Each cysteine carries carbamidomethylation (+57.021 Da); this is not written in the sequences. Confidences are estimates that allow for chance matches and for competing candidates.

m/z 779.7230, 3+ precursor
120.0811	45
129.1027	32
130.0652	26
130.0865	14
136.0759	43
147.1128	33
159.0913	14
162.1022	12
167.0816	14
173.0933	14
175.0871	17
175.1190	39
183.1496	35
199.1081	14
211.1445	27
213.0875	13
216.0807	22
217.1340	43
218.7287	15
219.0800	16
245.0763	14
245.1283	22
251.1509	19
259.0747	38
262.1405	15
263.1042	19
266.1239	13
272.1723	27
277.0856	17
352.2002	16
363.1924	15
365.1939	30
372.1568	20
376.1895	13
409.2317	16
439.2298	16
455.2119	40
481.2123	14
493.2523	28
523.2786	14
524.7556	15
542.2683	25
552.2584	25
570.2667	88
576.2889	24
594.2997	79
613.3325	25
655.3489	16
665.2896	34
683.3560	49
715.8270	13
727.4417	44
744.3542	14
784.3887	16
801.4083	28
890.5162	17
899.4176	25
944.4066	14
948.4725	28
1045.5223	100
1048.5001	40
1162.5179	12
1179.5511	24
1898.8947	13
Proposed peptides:
#1 LNHQTPIEDMIPFSTHITDK, probability 0.99
Molecular formula: C103H161N27O33S
Theoretical neutral mass: 2336.1471 Da
Cleavages seen: 12 of 19
Protein: Conjugal transfer protein (pilX4, B1VJ47)
Residues: 107-126
Taxon: Proteus mirabilis
Order not shown by the fragments: L1-H3, P6-D9, S14-T15, H16-I17
Fragment assignments: imm. F = 120.0811 | y1-H2O = 129.1027 | y1-NH3 = 130.0865 | y1 = 147.1128 | y3-H2O++ = 173.0933 | y2 = 262.1405 | int(THI) = 352.2002 | y3 = 363.1924 | b3 = 365.1939 | int(STHI) = 439.2298 | int(PIED) = 455.2119 | int(NHQT) = 481.2123 | b4 = 493.2523 | y9++ = 523.2786 | b9++ = 524.7556 | int(PFSTH) = 570.2667 | b5-H2O = 576.2889 | b5 = 594.2997 | y5 = 613.3325 | int(PFSTHI) = 683.3560 | y7-NH3 = 784.3887 | y7 = 801.4083 | y8 = 948.4725 | y9 = 1045.5223 | b9 = 1048.5001 | b10-NH3 = 1162.5179 | b10 = 1179.5511

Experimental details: Organisms in this study: Candida albicans and Proteus mirabilis HI4320. Sample conditions: strain: HI4320; medium: KBM cell culture medium; treatment: none (unconditioned medium); time: 5 h. Proteolysis was carried out with trypsin. Mass spectrometer used: Q Exactive HF.